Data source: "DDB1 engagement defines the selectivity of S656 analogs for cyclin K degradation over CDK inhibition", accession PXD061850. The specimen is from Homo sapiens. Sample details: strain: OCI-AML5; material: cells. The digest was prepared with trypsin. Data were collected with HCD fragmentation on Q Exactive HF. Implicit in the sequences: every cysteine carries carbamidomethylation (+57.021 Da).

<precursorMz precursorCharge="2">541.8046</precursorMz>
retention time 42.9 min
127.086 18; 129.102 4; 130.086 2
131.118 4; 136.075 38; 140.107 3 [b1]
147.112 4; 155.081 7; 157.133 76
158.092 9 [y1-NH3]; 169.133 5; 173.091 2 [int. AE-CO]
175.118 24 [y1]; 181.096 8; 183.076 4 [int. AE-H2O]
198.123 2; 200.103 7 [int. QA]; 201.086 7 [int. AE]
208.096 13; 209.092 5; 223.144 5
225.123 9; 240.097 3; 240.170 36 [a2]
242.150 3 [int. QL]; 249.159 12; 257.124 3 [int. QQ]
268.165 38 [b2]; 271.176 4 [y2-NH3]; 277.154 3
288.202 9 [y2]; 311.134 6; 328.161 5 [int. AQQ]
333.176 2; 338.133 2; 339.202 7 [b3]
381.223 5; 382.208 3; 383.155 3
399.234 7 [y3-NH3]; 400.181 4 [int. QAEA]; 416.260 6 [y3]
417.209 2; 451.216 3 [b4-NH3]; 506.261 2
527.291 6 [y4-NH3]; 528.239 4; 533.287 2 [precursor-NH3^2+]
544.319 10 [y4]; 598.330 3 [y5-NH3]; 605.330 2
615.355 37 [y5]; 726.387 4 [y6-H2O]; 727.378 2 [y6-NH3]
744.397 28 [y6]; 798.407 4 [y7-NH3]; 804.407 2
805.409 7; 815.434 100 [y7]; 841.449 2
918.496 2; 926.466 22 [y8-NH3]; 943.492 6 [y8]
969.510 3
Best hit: [+26.0157]-LQAEAQQLR
ID confidence: 0.90
PTMs: an acetaldehyde adduct on the N-terminus; Matched intensity: 60%; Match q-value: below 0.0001; From protein: Hsp90 co-chaperone Cdc37 (CDC37, Q16543); Residues: 84-92; Residues whose order the peaks leave open: none